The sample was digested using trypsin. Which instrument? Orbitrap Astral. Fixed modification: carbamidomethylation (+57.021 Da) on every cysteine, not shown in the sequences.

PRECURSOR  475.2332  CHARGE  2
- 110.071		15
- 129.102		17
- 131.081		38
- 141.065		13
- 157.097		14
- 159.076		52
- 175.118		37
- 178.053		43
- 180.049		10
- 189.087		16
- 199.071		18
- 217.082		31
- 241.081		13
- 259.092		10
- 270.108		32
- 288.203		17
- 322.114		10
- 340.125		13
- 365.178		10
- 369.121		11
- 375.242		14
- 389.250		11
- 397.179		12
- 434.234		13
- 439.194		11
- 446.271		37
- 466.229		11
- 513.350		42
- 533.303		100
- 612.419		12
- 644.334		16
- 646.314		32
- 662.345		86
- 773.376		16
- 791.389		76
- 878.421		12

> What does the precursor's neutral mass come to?
It is 948.452 Da, since (m/z − 1.00728) × 2 gives that value.

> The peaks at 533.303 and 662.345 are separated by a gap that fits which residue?
Observed difference: 129.042. Matching residue: glutamate (E). Residue mass: 129.043.

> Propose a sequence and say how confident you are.
#1 ASEESGTIR: firm, 99%

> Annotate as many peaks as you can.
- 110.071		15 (unassigned)
- 129.102		17 (unassigned)
- 131.081		38 (a2)
- 141.065		13 (b2-H2O)
- 157.097		14 (unassigned)
- 159.076		52 (b2)
- 175.118		37 (y1)
- 178.053		43 (unassigned)
- 180.049		10 (unassigned)
- 189.087		16 (internal SE-CO)
- 199.071		18 (internal SE-H2O)
- 217.082		31 (internal SE)
- 241.081		13 (internal EE-H2O)
- 259.092		10 (internal EE)
- 270.108		32 (b3-H2O)
- 288.203		17 (y2)
- 322.114		10 (unassigned)
- 340.125		13 (unassigned)
- 365.178		10 (unassigned)
- 369.121		11 (unassigned)
- 375.242		14 (unassigned)
- 389.250		11 (y3)
- 397.179		12 (unassigned)
- 434.234		13 (unassigned)
- 439.194		11 (unassigned)
- 446.271		37 (y4)
- 466.229		11 (p-H2O²⁺)
- 513.350		42 (unassigned)
- 533.303		100 (y5)
- 612.419		12 (unassigned)
- 644.334		16 (y6-H2O)
- 646.314		32 (unassigned)
- 662.345		86 (y6)
- 773.376		16 (y7-H2O)
- 791.389		76 (y7)
- 878.421		12 (y8)